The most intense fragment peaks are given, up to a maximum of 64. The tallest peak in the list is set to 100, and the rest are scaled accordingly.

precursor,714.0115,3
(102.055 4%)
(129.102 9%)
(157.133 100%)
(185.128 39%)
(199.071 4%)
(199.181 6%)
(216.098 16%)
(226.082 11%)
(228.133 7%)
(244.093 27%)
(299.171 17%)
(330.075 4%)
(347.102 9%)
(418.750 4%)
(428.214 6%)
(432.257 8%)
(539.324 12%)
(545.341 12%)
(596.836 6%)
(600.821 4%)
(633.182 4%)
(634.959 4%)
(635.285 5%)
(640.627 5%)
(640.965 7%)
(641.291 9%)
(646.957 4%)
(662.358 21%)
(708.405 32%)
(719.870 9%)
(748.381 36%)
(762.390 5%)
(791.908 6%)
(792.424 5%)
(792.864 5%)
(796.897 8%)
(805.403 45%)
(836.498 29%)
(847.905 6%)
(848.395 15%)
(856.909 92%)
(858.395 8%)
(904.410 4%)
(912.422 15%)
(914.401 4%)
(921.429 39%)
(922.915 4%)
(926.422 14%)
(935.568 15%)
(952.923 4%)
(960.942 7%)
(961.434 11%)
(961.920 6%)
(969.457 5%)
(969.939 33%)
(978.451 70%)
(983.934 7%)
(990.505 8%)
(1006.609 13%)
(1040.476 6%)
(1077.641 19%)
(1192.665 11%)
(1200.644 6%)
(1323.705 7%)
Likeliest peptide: ALNECNGDMDAAVKYLREK [99%]
PTMs: none
Elemental formula: C89H146N26O31S2
Precursor mass error: +1.8 ppm
Explained intensity: 83%
Bond coverage: 15 of 18
Organism: Akkermansia muciniphila
Observed mass: 2139.013 Da
Residues whose order the peaks leave open: A1-L2, R17-K19
Annotated peaks: 432.257 is y3; 545.341 is y4; 708.405 is y5; 836.498 is y6; 418.750 is y6 2+; 935.568 is y7; 1006.609 is y8; 1077.641 is y9; 539.324 is y9 2+; 1192.665 is y10; 596.836 is y10 2+; 1323.705 is y11; 662.358 is y11 2+; 719.870 is y12 2+; 748.381 is y13 2+; 805.403 is y14 2+; 856.909 is y15 2+; 921.429 is y16 2+; 978.451 is y17 2+; 185.128 is b2; 299.171 is b3; 428.214 is b4; 129.102 is y1-H2O; 796.897 is y14-NH3 2+; 847.905 is y15-H2O 2+; 848.395 is y15-NH3 2+; 912.422 is y16-H2O 2+; 969.939 is y17-NH3 2+; 157.133 is a2; 216.098 is internal NE-CO; 226.082 is internal NE-H2O; 228.133 is internal LN; 244.093 is internal NE; 347.102 is internal NEC; 102.055 is imm(E)

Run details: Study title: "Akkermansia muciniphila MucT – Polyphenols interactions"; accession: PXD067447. organism=Akkermansia muciniphila ATCC BAA-835. Experimental condition: strain: MucT (ATCC BAA-835); material: cells; medium: basal medium; treatment: vehicle control; time: 21 h. Cleavage enzyme: trypsin. MS instrument: Orbitrap Exploris 480 | fragmentation: HCD.